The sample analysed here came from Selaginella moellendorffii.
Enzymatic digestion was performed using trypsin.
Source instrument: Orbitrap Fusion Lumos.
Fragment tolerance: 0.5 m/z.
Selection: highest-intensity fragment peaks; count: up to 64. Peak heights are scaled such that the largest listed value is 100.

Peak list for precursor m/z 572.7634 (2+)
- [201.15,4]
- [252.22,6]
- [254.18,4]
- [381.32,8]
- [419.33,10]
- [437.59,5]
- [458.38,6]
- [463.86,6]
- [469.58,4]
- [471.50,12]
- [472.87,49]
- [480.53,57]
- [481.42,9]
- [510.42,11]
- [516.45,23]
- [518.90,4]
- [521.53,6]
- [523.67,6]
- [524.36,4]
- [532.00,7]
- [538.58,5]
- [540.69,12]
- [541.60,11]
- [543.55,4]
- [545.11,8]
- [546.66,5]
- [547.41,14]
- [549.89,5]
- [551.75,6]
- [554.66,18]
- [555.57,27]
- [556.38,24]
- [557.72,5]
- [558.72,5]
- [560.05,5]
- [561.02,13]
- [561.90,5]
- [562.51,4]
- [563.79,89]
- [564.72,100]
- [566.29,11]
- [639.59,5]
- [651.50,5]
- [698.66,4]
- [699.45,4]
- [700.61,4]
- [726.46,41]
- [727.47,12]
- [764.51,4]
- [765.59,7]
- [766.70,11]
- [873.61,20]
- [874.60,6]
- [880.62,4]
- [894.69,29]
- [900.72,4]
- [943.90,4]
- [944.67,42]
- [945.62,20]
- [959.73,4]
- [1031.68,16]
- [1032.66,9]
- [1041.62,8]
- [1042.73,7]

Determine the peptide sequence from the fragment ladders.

The precursor is at m/z 572.7634, its charge is 2+, and its neutral mass is 1143.512 Da.

y-ion series, C-terminus onward, starting at 19.018 (water plus a proton):
y? 381.32: +362.30 = a gap, left open
y? 510.42: +129.10 = E
y? 639.59: +129.17 = E
y? 726.46: +86.87 = S
y? 873.61: +147.15 = maybe F, or M(+15.99)
y? 944.67: +71.06 = A
y? 1031.68: +87.01 = S
From the final y ion to the full peptide (MH+): 112.84 = L/I

The b-ion series, read from the N-terminus, with a start of 1.007 (one proton):
b2 201.15: +200.14 = a gap that could be A + E, or C + P, or L/I + S, or T + V
b4 419.33: +218.18 = a gap that could be A + F, or A + M(+15.99), or C + D, or M + S
b? 764.51: +345.18 = a gap, left open
How far from the last b ion to MH+ minus water? 362.00 = a gap, left open

Result: LSA{147.15}SEE{362.30}, incomplete where a mass is shown. Each L may be isoleucine.

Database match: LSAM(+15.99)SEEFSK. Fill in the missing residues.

147.15 Da is M(+15.99), whose residues add up to 147.035.
362.30 Da is FSK, whose residues add up to 362.195.
Peptide mass: 1143.512 Da (calculated).

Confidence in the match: 99%
Fragment assignments: prec-H2O^2 (563.79), y8^2 (472.87), y8 (944.67), y6 (726.46), y9^2 (516.45), y7 (873.61), y8 iso1 (945.62), y9 (1031.68), y6 iso1 (727.47), y4 (510.42), b4 (419.33), y9 iso1 (1032.66), y3 (381.32), y7 iso1 (874.60), y5 (639.59), b3-H2O (254.18), b7 (764.51), b2 (201.15)